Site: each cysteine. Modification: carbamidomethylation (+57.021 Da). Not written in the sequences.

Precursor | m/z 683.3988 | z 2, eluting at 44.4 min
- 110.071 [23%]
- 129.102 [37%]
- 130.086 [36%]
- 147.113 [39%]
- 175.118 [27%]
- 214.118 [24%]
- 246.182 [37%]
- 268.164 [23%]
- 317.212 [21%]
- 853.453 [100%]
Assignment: DGSRVPLGAPVAVK (good, 90%)
PTMs: none | Monoisotopic mass: 1364.7776 Da | Error: +4.0 ppm | Intensity explained: 80% | Cleavages seen: 4 of 13 | Measured neutral mass: 1364.783 Da | Stretches of unproven order: D1-A9, P10-V11
What each peak is:
  147.113 y(1)
  246.182 y(2)
  317.212 y(3)
  853.453 b(9)
  129.102 y(1)-H2O
  130.086 y(1)-NH3
  268.164 PLG internal

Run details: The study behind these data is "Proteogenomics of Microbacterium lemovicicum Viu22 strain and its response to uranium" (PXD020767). Derived from Microbacterium sp. LEw-1055. Recorded for this sample: strain: Viu22. The protease used was trypsin. The spectra were recorded on Q Exactive HF.